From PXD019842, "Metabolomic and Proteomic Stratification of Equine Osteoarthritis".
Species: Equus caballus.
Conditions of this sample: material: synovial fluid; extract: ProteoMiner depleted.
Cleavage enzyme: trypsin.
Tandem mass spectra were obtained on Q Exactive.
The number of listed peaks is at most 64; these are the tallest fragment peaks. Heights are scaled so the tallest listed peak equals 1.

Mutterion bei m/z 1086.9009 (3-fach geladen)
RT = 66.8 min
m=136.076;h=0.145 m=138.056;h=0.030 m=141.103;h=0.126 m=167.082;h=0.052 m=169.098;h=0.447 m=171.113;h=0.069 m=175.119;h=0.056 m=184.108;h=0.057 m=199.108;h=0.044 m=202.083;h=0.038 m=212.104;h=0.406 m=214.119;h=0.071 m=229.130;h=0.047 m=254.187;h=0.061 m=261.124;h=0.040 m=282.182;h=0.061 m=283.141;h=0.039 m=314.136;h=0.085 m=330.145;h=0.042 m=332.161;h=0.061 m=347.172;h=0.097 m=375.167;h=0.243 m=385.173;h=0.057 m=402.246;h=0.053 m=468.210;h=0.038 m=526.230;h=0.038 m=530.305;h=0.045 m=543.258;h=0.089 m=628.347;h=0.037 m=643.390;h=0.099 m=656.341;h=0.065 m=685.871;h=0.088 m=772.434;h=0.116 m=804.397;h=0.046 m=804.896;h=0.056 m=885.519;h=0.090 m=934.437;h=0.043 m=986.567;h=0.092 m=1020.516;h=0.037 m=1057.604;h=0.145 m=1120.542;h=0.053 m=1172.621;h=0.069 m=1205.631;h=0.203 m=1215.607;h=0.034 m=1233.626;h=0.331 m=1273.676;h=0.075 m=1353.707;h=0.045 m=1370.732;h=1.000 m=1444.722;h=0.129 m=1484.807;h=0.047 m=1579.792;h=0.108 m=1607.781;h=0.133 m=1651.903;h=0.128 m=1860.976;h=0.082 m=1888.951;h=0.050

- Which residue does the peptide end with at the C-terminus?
  Arginine, written R.

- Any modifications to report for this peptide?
  No, there is none to report.

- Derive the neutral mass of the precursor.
  3257.681 Da. Working: subtract the proton mass 1.00728 from the m/z, then multiply by 3.

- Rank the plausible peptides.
  VNSAYQDRVSLPNYPAIPTDATLELQNLR
Confidence: near certain

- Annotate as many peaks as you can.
    175.119 y1
  402.246 y3
  530.305 y4
  643.390 y5
  772.434 y6
  885.519 y7
  986.567 y8
  1057.604 y9
  1172.621 y10
  1273.676 y11
  1370.732 y12
  685.871 y12++
  1651.903 y15
  214.119 b2
  934.437 b8
  1120.542 b10
  1233.626 b11
  1444.722 b13
  1607.781 b14
  804.397 b14++
  1888.951 b17
  1353.707 y12-NH3
  283.141 b3-H2O
  1215.607 b11-H2O
  1205.631 a11
  1579.792 a14
  1860.976 a17
  141.103 internal-PA-CO
  169.098 internal-PA
  171.113 internal-PT-CO
  184.108 internal-PN-CO
  199.108 internal-PT
  202.083 internal-NS
  212.104 internal-PN
  261.124 internal-YP
  282.182 internal-PAI
  314.136 internal-PTD
  332.161 internal-YPA
  375.167 internal-PNY
  385.173 internal-PTDA
  543.258 internal-PNYPA
  656.341 internal-PNYPAI
  136.076 immonium Y
  804.896 b14++ iso1